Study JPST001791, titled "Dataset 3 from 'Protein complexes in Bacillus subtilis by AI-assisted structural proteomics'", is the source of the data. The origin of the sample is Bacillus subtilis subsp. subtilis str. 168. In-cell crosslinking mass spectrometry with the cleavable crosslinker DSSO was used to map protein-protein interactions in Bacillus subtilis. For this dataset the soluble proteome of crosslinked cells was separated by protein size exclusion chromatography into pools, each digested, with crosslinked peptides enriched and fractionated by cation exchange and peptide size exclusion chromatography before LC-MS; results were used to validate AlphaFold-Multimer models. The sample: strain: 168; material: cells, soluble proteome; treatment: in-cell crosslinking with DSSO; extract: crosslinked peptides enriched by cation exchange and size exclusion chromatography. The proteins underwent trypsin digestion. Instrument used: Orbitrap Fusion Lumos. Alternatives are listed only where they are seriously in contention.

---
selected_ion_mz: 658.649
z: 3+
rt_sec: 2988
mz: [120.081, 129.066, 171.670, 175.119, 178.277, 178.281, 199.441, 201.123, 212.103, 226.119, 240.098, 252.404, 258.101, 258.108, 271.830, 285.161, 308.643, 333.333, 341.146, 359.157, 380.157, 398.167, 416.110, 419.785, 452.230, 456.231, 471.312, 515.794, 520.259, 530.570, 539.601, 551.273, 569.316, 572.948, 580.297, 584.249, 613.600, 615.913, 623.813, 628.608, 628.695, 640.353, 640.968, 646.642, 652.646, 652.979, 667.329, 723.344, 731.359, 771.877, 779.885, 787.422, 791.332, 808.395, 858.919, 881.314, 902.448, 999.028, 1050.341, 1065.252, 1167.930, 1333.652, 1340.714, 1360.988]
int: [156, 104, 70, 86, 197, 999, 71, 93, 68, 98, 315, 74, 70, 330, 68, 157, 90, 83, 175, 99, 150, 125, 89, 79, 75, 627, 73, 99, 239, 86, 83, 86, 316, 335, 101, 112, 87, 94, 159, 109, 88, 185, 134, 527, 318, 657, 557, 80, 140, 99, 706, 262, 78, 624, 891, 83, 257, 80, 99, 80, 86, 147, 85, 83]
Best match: EQTGPQSSGSLDFAIGSHR (confident)
Modifications: none
Molecular formula: C82H128N26O31
Matched intensity: 62%
Backbone bonds with an ion: 13 of 18
From protein: Uncharacterized ABC transporter ATP-binding protein YfmR (yfmR, O06476)
Position in protein: 295-313
Organism: Bacillus subtilis
Neutral mass: 1972.925 Da
Residues whose order the peaks leave open: E1-Q2, G9-L11, G16-H18
Ions assigned: 120.081 (immonium F), 175.119 (y1), 201.123 (internal-SL), 226.119 (internal-PQ), 240.098 (b2-18), 258.108 (b2), 285.161 (y5(2+)), 341.146 (b3-18), 359.157 (b3), 398.167 (b4-18), 456.231 (y4), 569.316 (y5), 572.948 (y17(3+)), 580.297 (y11(2+)), 623.813 (y12(2+)), 640.353 (y6), 652.646 (precursor-18(3+)), 652.979 (precursor-17(3+)), 667.329 (y13(2+)), 731.359 (y14(2+)), 779.885 (y15(2+)), 787.422 (y7), 808.395 (y16(2+)), 858.919 (y17(2+)), 902.448 (y8), 1333.652 (y13)